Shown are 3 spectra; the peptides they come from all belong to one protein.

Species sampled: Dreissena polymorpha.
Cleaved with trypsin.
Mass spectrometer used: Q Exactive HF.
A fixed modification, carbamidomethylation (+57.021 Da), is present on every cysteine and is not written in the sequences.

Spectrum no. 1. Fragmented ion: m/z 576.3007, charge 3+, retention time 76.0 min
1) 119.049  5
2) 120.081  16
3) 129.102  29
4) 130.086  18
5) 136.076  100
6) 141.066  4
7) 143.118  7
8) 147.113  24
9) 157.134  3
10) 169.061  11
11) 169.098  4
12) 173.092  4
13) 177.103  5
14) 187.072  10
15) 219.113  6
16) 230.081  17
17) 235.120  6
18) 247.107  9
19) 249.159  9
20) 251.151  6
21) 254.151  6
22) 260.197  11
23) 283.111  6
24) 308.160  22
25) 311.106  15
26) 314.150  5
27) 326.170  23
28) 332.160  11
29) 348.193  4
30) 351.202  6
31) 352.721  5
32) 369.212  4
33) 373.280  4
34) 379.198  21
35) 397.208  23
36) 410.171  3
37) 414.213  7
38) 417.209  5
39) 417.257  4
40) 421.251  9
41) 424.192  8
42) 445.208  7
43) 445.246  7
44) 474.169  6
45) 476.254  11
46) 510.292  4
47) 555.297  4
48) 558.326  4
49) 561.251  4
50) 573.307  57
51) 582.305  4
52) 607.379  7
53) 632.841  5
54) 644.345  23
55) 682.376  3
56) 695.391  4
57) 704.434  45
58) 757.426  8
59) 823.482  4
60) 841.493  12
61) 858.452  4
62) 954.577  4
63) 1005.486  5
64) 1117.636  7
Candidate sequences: {"EGLYM(ox)YLHPSFLLK": "almost certain, 99%"}
Fragment ions: F immonium (120.081); y1-H2O+ (129.102); y1-NH3+ (130.086); Y immonium (136.076); y1+ (147.113); b2-H2O+ (169.061); b2+ (187.072); int(HP) (235.120); int(LH) (251.151); y2+ (260.197); int(YM(ox)-CO) (283.111); int(YM(ox)) (311.106); int(PSF-H2O) (314.150); int(PSF) (332.160); int(SFL) (348.193); y6++ (352.721); y3+ (373.280); int(YLH) (414.213); y7++ (421.251); int(LYM(ox)) (424.192); b4-H2O+ (445.208); int(PSFL) (445.246); int(YM(ox)Y) (474.169); int(PSFLL) (558.326); int(M(ox)YLH) (561.251); y5+ (607.379); y10++ (632.841); y6+ (704.434); y7-H2O+ (823.482); y7+ (841.493); y8+ (954.577); y9+ (1117.636)

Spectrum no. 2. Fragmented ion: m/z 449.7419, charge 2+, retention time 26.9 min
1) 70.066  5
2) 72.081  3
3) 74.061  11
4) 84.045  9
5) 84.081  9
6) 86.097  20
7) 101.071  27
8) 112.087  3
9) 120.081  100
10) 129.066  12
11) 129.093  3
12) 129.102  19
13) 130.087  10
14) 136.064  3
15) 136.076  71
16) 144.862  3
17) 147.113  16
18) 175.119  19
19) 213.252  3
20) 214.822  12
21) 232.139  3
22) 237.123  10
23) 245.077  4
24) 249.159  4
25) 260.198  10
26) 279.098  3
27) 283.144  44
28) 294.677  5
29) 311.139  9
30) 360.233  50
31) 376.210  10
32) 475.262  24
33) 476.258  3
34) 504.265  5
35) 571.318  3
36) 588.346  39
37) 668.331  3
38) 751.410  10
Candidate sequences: {"FYLDKGR": "almost certain, 99%"}
Fragment ions: K-NH3 immonium (84.081); L/I immonium (86.097); R-NH3 immonium (112.087); F immonium (120.081); Y immonium (136.076); y1+ (175.119); y2+ (232.139); a2+ (283.144); y5++ (294.677); b2+ (311.139); y3+ (360.233); y6++ (376.210); y4+ (475.262); y5-NH3+ (571.318); y5+ (588.346); y6+ (751.410)

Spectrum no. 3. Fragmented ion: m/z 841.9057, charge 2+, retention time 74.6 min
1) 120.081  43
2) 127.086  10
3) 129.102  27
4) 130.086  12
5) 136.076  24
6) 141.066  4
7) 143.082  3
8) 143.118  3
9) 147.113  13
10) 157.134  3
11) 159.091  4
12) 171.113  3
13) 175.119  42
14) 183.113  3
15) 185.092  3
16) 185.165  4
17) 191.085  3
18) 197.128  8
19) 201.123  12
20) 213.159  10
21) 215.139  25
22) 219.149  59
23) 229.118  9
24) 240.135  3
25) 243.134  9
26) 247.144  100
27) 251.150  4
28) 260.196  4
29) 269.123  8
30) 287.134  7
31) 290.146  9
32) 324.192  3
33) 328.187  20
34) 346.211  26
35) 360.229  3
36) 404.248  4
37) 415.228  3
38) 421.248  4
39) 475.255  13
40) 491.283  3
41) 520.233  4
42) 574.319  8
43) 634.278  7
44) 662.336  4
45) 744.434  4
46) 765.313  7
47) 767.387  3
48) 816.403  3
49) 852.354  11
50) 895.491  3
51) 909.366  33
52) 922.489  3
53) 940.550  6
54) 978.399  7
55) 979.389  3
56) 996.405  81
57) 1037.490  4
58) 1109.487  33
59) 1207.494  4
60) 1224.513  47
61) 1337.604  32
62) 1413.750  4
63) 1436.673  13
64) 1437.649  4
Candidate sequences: {"VFVLDISGSMNTEDR": "almost certain, 99%"}
Fragment ions: F immonium (120.081); y1+ (175.119); int(IS-H2O) (183.113); int(VL-CO) (185.165); int(IS) (201.123); int(VL) (213.159); a2+ (219.149); int(LD) (229.118); b2+ (247.144); y2+ (290.146); int(VLD) (328.187); b3+ (346.211); int(FVL) (360.229); int(FVLD) (475.255); y4+ (520.233); b5+ (574.319); y5+ (634.278); y6+ (765.313); y7+ (852.354); y8+ (909.366); y9-H2O+ (978.399); y9+ (996.405); y10+ (1109.487); y11-NH3+ (1207.494); y11+ (1224.513); y12+ (1337.604); y13+ (1436.673)

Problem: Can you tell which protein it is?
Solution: VWFA domain-containing protein (DPMN_143807, A0A9D4JKC9).

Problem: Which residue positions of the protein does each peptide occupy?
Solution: EGLYMYLHPSFLLK (117-130), FYLDKGR (166-172), VFVLDISGSMNTEDR (307-321).

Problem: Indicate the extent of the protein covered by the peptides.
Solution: Covered residues: 36/908 (4%).